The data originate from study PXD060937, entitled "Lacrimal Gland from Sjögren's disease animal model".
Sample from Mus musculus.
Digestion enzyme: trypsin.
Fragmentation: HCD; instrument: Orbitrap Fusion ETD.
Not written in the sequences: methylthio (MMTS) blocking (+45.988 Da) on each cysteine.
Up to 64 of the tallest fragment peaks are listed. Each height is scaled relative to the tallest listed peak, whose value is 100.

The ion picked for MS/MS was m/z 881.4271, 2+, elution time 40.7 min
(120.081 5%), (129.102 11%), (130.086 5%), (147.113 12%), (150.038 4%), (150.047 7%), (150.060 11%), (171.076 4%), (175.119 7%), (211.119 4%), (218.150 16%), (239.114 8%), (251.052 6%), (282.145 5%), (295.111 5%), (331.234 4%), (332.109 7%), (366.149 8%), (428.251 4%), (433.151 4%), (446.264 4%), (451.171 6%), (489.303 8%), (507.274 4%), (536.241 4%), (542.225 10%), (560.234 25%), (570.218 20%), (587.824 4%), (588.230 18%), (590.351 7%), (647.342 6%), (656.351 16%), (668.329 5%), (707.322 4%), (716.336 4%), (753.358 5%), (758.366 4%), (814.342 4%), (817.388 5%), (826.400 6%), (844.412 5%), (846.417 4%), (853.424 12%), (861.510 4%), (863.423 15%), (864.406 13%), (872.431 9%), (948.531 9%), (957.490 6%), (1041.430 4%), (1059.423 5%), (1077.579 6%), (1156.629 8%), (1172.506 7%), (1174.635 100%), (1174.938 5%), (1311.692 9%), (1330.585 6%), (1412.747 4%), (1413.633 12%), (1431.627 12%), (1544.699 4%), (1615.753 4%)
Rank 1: CTVTHPESGTLTGTIAK, probability 0.99
Mods: only the fixed ones
Molecular formula: C73H124N20O26S2
Calculated mass: 1760.8437 Da
Cleavages seen: 14 of 16
Neutral mass: 1760.840 Da
Peak identities: 129.102: y1-H2O, 130.086: y1-NH3, 147.113: y1, 211.119: internal-TH-CO, 218.150: y2, 239.114: internal-TH, 251.052: b2, 331.234: y3, 332.109: b3-H2O, 433.151: b4-H2O, 451.171: b4, 489.303: y5, 560.234: a5, 570.218: b5-H2O, 587.824: y12²⁺, 588.230: b5, 590.351: y6, 647.342: y13-H2O²⁺, 656.351: y13²⁺, 707.322: b14-H2O²⁺, 861.510: y9, 872.431: precursor-H2O²⁺, 948.531: y10, 1041.430: b10-H2O, 1059.423: b10, 1077.579: y11, 1156.629: y12-H2O, 1172.506: b11, 1174.635: y12, 1311.692: y13, 1330.585: b13, 1412.747: y14, 1413.633: b14-H2O, 1431.627: b14, 1544.699: b15, 1615.753: b16